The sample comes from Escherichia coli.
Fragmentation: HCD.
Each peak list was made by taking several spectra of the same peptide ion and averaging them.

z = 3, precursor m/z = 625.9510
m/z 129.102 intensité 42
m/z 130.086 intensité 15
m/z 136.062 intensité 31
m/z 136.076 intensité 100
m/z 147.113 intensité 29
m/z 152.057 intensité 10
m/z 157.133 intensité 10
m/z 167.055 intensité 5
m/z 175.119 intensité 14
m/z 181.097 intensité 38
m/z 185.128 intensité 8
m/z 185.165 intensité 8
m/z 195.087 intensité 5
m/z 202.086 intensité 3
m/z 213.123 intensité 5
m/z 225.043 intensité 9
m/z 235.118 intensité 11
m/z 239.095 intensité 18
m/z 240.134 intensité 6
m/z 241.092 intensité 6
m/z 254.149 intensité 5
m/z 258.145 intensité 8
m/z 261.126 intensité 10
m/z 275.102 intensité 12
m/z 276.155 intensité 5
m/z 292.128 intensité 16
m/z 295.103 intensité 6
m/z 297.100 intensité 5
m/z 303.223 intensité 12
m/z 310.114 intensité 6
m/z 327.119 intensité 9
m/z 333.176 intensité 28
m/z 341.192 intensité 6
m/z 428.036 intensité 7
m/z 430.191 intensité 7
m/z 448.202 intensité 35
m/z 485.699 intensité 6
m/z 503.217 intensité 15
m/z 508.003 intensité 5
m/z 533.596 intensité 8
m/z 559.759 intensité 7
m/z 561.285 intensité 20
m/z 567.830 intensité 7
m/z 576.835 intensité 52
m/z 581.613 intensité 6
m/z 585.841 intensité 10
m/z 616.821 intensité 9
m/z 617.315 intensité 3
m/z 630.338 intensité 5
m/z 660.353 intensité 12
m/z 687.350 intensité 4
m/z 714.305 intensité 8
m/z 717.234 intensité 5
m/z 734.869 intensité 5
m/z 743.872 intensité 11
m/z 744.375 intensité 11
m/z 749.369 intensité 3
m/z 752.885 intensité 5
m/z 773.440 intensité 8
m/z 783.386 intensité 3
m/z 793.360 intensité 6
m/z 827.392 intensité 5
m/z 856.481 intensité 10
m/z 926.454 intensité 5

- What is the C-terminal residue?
  Lysine (K)

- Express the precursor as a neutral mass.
  Evaluating 3 × (m/z − 1.00728) gives 1874.831 Da.

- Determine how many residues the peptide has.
  Number of residues: 17.

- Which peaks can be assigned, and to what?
  y1 at 147.113, y2 at 276.155, y3 at 333.176, y4 at 448.202, y5 at 561.285, y6 at 660.353, y7 at 773.440, b2 at 292.128, y1-H2O at 129.102, y1-NH3 at 130.086, y2-H2O at 258.145, y4-H2O at 430.191, y8-H3PO4 at 856.481, y15-H3PO4++ at 743.872, b2-NH3 at 275.102, b10-H3PO4++ at 503.217, b11-H3PO4++ at 559.759, GH internal at 195.087, T(+79.97)L internal at 295.103, imm(Y) at 136.076, y15-H3PO4++ M+1 at 744.375

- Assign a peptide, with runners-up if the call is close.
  {"YQGGHNAGHT(+79.97)LVIN(+0.98)GEK": 0.99}

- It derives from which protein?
  Adenylosuccinate synthetase (purA, P0A7D4), residues 34 to 50.

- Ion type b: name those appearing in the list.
  b2.

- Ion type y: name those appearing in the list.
  y1, y2, y3, y4, y5, y6 and y7.